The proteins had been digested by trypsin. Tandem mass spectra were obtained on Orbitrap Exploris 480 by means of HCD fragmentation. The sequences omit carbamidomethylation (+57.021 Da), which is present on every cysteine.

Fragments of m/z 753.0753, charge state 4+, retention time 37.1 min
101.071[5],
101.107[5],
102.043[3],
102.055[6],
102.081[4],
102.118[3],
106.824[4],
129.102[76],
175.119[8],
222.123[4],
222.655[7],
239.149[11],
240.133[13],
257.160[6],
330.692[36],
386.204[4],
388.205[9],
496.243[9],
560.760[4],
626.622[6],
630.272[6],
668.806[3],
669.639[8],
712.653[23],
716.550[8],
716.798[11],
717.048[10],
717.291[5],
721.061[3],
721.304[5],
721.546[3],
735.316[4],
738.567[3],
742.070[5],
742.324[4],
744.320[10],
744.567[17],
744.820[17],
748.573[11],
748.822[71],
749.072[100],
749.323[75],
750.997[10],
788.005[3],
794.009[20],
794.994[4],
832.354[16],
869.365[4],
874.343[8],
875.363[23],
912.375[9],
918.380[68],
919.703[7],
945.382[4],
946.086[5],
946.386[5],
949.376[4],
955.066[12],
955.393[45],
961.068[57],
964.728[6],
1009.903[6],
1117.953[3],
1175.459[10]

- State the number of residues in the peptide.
  24 residues in total.

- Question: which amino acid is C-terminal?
  Arginine, i.e. R.

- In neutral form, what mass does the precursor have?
  From (m/z − 1.00728) × 4 we get 3008.272 Da.

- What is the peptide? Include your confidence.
  - KQEEDEDEEQQRESEESEDSELRR (99%)

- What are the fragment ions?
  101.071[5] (immonium Q),
101.107[5] (a1),
102.043[3] (?),
102.055[6] (immonium E),
102.081[4] (?),
102.118[3] (?),
106.824[4] (?),
129.102[76] (?),
175.119[8] (y1),
222.123[4] (?),
222.655[7] (y3++),
239.149[11] (b2-H2O),
240.133[13] (b2-NH3),
257.160[6] (b2),
330.692[36] (y5++),
386.204[4] (b3),
388.205[9] (y6++),
496.243[9] (y8++),
560.760[4] (y9++),
626.622[6] (y15+++),
630.272[6] (b5),
668.806[3] (y11++),
669.639[8] (y16+++),
712.653[23] (y17+++),
716.550[8] (?),
716.798[11] (?),
717.048[10] (?),
717.291[5] (?),
721.061[3] (?),
721.304[5] (?),
721.546[3] (?),
735.316[4] (?),
738.567[3] (?),
742.070[5] (?),
742.324[4] (?),
744.320[10] (?),
744.567[17] (?),
744.820[17] (?),
748.573[11] (precursor-H2O++++),
748.822[71] (precursor-NH3++++),
749.072[100] (precursor-NH3++++ 13C),
749.323[75] (precursor-NH3++++ 13C2),
750.997[10] (y18+++),
788.005[3] (?),
794.009[20] (y19+++),
794.994[4] (?),
832.354[16] (y20+++),
869.365[4] (?),
874.343[8] (b7),
875.363[23] (y21+++),
912.375[9] (?),
918.380[68] (y22+++),
919.703[7] (?),
945.382[4] (b15++),
946.086[5] (?),
946.386[5] (?),
949.376[4] (?),
955.066[12] (?),
955.393[45] (?),
961.068[57] (y23+++),
964.728[6] (?),
1009.903[6] (b16++),
1117.953[3] (b18++),
1175.459[10] (b19++)